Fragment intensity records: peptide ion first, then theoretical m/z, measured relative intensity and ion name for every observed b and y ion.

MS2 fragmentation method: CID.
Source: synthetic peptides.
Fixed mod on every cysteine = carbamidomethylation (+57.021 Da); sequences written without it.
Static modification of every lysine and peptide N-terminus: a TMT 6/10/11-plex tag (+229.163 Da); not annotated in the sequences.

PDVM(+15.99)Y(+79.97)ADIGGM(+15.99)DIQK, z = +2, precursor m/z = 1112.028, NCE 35
	376.2757|29 <y1>
	442.2499|68 <b2>
	504.3343|25 <y2>
	541.3184|31 <b3>
	617.4184|100 <y3>
	688.3537|11 <b4>
	732.4453|17 <y4>
	841.8721|1 <y12^2>
	879.4807|5 <y5>
	931.3834|16 <b5>
	936.5022|18 <y6>
	948.9197|1 <y14^2>
	993.5236|58 <y7>
	1002.4205|29 <b6>
	1117.4474|42 <b7>
	1221.6346|16 <y9>
	1230.5315|53 <b8>
	1287.5530|14 <b9>
	1292.6718|13 <y10>
	1344.5745|5 <b10>
	1491.6099|6 <b11>
	1535.7014|9 <y11>
	1606.6368|44 <b12>
	1682.7368|8 <y12>
	1719.7208|17 <b13>
	1781.8053|19 <y13>
	1847.7794|13 <b14>
	1896.8322|2 <y14>

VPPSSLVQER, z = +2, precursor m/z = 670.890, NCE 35
	329.2386|33 <b1>
	458.2484|2 <y8^2>
	506.7747|30 <y9^2>
	531.2885|1 <y4>
	731.4046|1 <y6>
	810.4922|2 <b6>
	818.4366|3 <y7>
	909.5607|3 <b7>
	915.4894|5 <y8>
	1012.5422|100 <y9>
	1166.6619|3 <b9>

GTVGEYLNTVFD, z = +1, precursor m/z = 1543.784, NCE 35
	487.3078|7 <b3>
	544.3292|9 <b4>
	673.3718|53 <b5>
	836.4351|66 <b6>
	949.5192|61 <b7>
	1063.5621|81 <b8>
	1164.6099|74 <b9>
	1263.6782|100 <b10>
	1410.7467|86 <b11>